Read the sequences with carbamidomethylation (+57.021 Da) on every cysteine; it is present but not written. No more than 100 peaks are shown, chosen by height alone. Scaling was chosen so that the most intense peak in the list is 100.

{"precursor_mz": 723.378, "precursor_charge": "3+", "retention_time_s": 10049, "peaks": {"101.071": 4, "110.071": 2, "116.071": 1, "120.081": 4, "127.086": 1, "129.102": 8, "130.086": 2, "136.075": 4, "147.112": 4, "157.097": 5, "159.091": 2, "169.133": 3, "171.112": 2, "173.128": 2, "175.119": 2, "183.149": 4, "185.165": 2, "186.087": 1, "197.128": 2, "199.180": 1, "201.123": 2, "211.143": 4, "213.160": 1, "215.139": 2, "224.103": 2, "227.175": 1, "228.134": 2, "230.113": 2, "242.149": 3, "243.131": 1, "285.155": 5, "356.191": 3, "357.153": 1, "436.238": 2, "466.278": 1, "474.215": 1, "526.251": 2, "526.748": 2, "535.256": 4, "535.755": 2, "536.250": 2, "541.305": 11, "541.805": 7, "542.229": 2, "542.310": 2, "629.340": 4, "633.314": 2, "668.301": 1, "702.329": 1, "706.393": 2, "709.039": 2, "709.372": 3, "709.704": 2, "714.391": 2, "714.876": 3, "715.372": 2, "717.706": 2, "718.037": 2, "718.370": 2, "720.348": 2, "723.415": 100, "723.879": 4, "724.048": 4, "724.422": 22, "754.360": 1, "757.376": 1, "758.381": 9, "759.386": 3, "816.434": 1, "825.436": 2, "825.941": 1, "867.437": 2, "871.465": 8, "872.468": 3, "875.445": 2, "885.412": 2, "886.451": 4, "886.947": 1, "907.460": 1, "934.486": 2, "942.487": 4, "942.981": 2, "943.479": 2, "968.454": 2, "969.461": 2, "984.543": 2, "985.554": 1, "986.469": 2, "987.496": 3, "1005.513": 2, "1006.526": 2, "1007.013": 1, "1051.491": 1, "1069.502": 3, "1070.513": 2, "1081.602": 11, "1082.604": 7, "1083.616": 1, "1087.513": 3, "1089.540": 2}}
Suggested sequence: (+43.01)-LQAYHTQTTPLIEYYRK (99%)
Mods: carbamylation on the N-terminus | Calculated monoisotopic mass: 2167.1062 Da | Share of listed intensity explained: 42% | Source protein: Adenylate kinase 2, mitochondrial (AK2, P54819) | Taxon: Homo sapiens | Residues whose order the peaks leave open: H5-Q7, Y15-R16
What each peak is: 101.071 Q immonium | 110.071 H immonium | 129.102 a1 | 130.086 y1-NH3 | 136.075 Y immonium | 147.112 y1 | 157.097 b1 | 183.149 int PL-CO | 199.180 int LI-CO | 211.143 int PL | 227.175 int LI | 230.113 int TQ | 285.155 b2 | 356.191 b3 | 436.238 y6++ | 466.278 y3 | 535.256 b9-H2O++ | 535.755 b9-H2O++ 13C | 541.305 y8++ | 541.805 y8++ 13C | 542.310 y8++ 13C2 | 629.340 y4 | 717.706 precursor-NH3+++ | 718.037 precursor-NH3+++ 13C | 718.370 precursor-NH3+++ 13C2 | 758.381 y5 | 759.386 y5 13C | 816.434 y13-H2O++ | 825.436 y13++ | 825.941 y13++ 13C | 871.465 y6 | 872.468 y6 13C | 885.412 b7 | 942.487 y15++ | 942.981 y15++ 13C | 943.479 y15++ 13C2 | 968.454 b8-H2O | 969.461 b8-H2O 13C | 984.543 y7 | 985.554 y7 13C | 986.469 b8 | 1069.502 b9-H2O | 1070.513 b9-H2O 13C | 1081.602 y8 | 1082.604 y8 13C | 1083.616 y8 13C2 | 1087.513 b9

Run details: Derived from Homo sapiens. The sample: material: cell line; strain: 59M. Peptides were generated by digestion with trypsin. Fragmentation was carried out by HCD.